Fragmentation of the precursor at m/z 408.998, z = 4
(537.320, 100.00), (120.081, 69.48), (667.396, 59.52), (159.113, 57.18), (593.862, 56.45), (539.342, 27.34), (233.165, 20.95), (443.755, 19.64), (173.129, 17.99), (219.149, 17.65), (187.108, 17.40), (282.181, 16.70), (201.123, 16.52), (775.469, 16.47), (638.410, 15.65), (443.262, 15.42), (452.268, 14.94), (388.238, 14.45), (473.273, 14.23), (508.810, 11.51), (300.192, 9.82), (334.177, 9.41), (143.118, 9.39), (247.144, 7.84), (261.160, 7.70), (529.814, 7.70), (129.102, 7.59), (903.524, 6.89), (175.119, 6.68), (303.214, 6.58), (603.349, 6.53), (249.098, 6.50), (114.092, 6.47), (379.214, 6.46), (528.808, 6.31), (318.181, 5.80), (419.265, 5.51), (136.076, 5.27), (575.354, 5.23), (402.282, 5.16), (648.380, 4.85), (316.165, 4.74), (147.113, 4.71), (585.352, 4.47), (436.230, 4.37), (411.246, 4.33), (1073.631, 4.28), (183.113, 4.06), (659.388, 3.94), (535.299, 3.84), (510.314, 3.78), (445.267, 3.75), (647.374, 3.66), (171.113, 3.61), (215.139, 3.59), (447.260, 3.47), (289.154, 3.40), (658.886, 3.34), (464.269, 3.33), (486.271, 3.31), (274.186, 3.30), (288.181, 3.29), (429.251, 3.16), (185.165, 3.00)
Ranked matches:
* LSVFLGLQHVHVRK, high, 99%
Modifications: none; Monoisotopic mass: 1631.9624 Da; Bond coverage: 12 of 13; Protein match: Tubulin-specific chaperone D (Tbcd, Q9VQ78); Taxon: Drosophila melanogaster; Order taken from the database: L1-S2
Peak labels:
* 120.081 = immonium F
* 129.102 = y1-H2O
* 143.118 = int(LG-CO)
* 147.113 = y1
* 159.113 = int(SV-CO)
* 171.113 = int(LG)
* 173.129 = a2
* 183.113 = b2-H2O
* 187.108 = int(SV)
* 201.123 = b2
* 219.149 = int(VF-CO)
* 233.165 = int(FL-CO)
* 247.144 = int(VF)
* 261.160 = int(FL)
* 282.181 = b3-H2O
* 300.192 = b3
* 303.214 = y2
* 316.165 = int(SVF-H2O)
* 318.181 = int(FLG)
* 334.177 = int(SVF)
* 388.238 = y6(2+)
* 402.282 = y3
* 419.265 = a4
* 429.251 = b4-H2O
* 436.230 = int(GLQH)
* 443.755 = y7-NH3(2+)
* 445.267 = y11(3+)
* 447.260 = b4
* 452.268 = y7(2+)
* 508.810 = y8(2+)
* 528.808 = y9-NH3(2+)
* 537.320 = y9(2+)
* 539.342 = y4
* 585.352 = y10-NH3(2+)
* 593.862 = y10(2+)
* 638.410 = y5
* 658.886 = y11-NH3(2+)
* 659.388 = y11-NH3(2+) 13C
* 667.396 = y11(2+)
* 775.469 = y6
* 903.524 = y7
* 1073.631 = y9

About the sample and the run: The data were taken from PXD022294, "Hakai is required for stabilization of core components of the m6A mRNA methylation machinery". Organism: Drosophila melanogaster. enzyme=trypsin. The instrument was Q Exactive Plus, and the fragmentation method was HCD.